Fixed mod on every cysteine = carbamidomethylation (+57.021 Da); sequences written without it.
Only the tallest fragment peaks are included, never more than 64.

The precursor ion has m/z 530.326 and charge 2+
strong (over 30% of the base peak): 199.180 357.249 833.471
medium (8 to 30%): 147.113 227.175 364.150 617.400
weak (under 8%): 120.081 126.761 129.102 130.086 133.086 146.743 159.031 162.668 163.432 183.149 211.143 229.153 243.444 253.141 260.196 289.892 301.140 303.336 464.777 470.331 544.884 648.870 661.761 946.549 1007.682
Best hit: LLTN[+0.9840]FLPLK, confident
Chemical formula: C52H86N10O13
Bonds covered: 7 of 8
Source protein: GTP-binding protein 10 (GTPBP10, A4D1E9)
Location: 127-135
Species: Homo sapiens
Measured neutral mass: 1058.637 Da
Ion assignments: immonium F at 120.081, y1-H2O+ at 129.102, y1-NH3+ at 130.086, y1+ at 147.113, internal LP-CO at 183.149, a2+ at 199.180, internal LP at 211.143, b2+ at 227.175, y2+ at 260.196, y3+ at 357.249, internal TN[+0.9840]F at 364.150, y8-H2O++ at 464.777, y4+ at 470.331, y5+ at 617.400, y7+ at 833.471, y8+ at 946.549

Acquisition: The sample originates from Homo sapiens. The proteins were cleaved with trypsin. The method of fragmentation was HCD.